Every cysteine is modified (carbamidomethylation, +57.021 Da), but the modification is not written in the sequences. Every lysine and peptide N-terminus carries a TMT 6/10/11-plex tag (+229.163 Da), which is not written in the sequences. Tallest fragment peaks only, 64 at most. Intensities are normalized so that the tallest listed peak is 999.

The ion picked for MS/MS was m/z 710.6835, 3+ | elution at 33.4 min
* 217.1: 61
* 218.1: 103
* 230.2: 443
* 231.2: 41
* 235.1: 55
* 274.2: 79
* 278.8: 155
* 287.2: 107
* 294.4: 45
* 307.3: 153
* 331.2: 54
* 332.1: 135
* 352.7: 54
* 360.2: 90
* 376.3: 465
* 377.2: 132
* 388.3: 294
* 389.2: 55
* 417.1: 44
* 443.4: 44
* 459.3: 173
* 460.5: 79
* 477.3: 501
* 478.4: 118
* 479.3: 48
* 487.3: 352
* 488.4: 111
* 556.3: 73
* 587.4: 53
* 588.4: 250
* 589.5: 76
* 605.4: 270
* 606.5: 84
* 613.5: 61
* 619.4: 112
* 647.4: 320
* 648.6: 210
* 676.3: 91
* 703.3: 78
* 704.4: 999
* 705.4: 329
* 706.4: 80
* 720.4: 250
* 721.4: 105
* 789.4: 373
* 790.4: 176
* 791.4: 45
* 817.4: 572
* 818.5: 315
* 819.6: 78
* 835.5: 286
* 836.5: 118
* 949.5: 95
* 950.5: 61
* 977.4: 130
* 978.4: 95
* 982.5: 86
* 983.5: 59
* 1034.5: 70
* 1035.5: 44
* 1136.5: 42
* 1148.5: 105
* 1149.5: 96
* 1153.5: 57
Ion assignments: 376.3 y1 +K; 477.3 y2 +T; 605.4 y3 +Q; 720.4 y4 +D; 835.5 y5 +D; 982.5 y6 +F; 1153.5 y8 +GN; 287.2 b1 +G; 388.3 b2 +T; 487.3 b3 +V; 647.4 b4 +C; 704.4 b5 +G; 817.4 b6 +L; 977.4 b7 +C; 1034.5 b8 +G; 1148.5 b9 +N; 587.4 y3-H2O; 588.4 y3-NH3; 703.3 y4-NH3; 1136.5 y8-NH3; 360.2 a2; 619.4 a4; 789.4 a6; 459.3 a3 or y2-H2O; 377.2 y1 13C; 389.2 b2 13C; 478.4 y2 13C; 488.4 b3 13C; 589.5 y3-NH3 13C; 606.5 y3 13C; 705.4 b5 13C; 721.4 y4 13C; 818.5 b6 13C; 836.5 y5 13C; 978.4 b7 13C; 983.5 y6 13C; 1035.5 b8 13C; 1149.5 b9 13C
Plausible peptides:
- GTVCGLCGNFDDQTK [secure, 99%]
Mods: only the fixed ones
Molecular formula: C83[13C]8H146N22[15N]2O30S2
Precursor error: -0.0 ppm
Intensity explained: 75%
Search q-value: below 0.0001
Species: Mus musculus
Measured neutral mass: 2129.029 Da

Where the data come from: The analysed material came from Mus musculus. Proteolysis: trypsin. The spectra were recorded on Orbitrap Eclipse. The fragment scans are low resolution (about ±0.5 m/z).